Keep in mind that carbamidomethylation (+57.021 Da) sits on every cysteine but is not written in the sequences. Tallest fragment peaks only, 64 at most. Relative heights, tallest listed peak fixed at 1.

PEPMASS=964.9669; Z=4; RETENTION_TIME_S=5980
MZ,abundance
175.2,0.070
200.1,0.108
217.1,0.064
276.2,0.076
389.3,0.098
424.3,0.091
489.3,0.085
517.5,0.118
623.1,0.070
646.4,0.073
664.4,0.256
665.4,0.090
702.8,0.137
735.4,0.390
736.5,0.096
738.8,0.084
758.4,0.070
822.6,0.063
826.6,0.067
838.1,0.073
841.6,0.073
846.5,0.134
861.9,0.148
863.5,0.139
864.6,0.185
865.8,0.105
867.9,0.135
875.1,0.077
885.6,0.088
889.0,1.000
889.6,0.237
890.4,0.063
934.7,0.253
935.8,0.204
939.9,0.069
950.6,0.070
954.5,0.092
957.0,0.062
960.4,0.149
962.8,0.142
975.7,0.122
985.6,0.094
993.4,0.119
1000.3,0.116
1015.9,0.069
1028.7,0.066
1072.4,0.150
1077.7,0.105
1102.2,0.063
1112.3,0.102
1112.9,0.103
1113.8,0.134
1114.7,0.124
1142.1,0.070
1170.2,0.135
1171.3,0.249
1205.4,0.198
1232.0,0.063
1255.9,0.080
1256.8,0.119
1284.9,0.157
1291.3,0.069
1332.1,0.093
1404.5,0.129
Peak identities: y1 = 175.2 | y2 = 276.2 | y3 = 389.3 | y5 = 664.4 | y6 = 735.4 | y7 = 863.5 | y8 = 934.7 | y25+++ = 957.0 | b19++ = 1112.9 | b21++ = 1205.4 | b22++ = 1255.9 | b23++ = 1291.3 | y5-H2O = 646.4 | y7-NH3 = 846.5 | y4 or y9++ = 517.5 | y5 M+1 = 665.4 | y6 M+1 = 736.5
Peptide matches:
  LVDTM(+15.99)IKDGLWDAFNGYHMGQTAENVAQAFQLTR (0.85)
  LVDTMIKDGLWDAFNGYHM(+15.99)GQTAENVAQAFQLTR (0.15)
The peaks do not settle the modification site.
Precursor error: +0.9 ppm
Matched intensity: 28%

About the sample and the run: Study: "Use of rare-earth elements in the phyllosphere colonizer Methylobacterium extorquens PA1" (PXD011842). The sample originates from Methylorubrum extorquens PA1. Experimental condition: strain: PA1; material: bacterial cells. Digestion protease: trypsin. The measurements used Orbitrap Fusion as the mass spectrometer and HCD for fragmentation. Fragment m/z values are accurate only to about 0.5.